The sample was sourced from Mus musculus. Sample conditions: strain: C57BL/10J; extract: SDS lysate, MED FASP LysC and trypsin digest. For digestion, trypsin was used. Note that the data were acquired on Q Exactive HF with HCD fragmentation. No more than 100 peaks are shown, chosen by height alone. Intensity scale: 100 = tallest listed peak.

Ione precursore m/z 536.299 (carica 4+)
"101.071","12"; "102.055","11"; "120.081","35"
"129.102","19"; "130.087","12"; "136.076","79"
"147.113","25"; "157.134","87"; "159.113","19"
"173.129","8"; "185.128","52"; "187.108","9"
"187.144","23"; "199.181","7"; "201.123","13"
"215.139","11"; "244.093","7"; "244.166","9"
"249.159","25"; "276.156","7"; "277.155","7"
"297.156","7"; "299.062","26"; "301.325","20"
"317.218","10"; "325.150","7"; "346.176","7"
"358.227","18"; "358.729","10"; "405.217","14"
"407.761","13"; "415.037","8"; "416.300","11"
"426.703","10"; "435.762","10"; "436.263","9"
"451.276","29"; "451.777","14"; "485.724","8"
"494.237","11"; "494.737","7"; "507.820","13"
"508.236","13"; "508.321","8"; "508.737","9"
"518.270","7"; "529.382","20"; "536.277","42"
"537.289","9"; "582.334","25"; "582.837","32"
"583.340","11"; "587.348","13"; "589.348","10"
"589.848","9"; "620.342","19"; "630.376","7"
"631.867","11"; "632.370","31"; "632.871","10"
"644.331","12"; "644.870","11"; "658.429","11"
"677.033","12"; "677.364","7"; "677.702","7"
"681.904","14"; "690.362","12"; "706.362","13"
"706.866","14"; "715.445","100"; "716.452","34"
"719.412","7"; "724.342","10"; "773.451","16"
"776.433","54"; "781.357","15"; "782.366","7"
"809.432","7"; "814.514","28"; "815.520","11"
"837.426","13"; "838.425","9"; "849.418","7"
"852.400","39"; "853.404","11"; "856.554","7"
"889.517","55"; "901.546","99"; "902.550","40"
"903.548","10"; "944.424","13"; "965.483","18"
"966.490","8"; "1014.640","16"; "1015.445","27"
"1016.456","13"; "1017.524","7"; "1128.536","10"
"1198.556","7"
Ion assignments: 147.113 y1 +K; 416.300 y3 +LR; 529.382 y4 +L; 658.429 y5 +E; 715.445 y6 +G; 358.227 y6++; 814.514 y7 +V; 407.761 y7++; 901.546 y8 +S; 451.276 y8++; 507.820 y9++ +I; 589.348 y10++ +Y; 677.033 y17+++; 185.128 b2 +IA; 690.362 b6; 837.426 b7 +F; 965.483 b8 +Q; 129.102 y1-H2O; 130.087 y1-NH3; 644.870 y11-NH3++; 157.134 a2; 809.432 a7; 159.113 SV-CO internal; 173.129 IS-CO internal; 187.108 SV internal; 201.123 IS internal; 249.159 YI-CO internal; 277.155 YI internal; 101.071 immonium Q; 102.055 immonium E; 120.081 immonium F; 136.076 immonium Y; 358.729 y6++ 13C; 451.777 y8++ 13C; 508.321 y9++ 13C; 589.848 y10++ 13C; 677.364 y17+++ 13C; 677.702 y17+++ 13C2; 716.452 y6 13C; 815.520 y7 13C; 838.425 b7 13C; 902.550 y8 13C; 903.548 y8 13C2; 966.490 b8 13C
Likeliest peptide: IAERYGFQYISVGELLRK - 0.99
Calculated mass: 2141.1633 Da
Explained intensity: 55%
Bonds covered: 13 of 17
Precursor neutral mass: 2141.167 Da
Order not fixed by the main ion series: E3-G6, L16-R17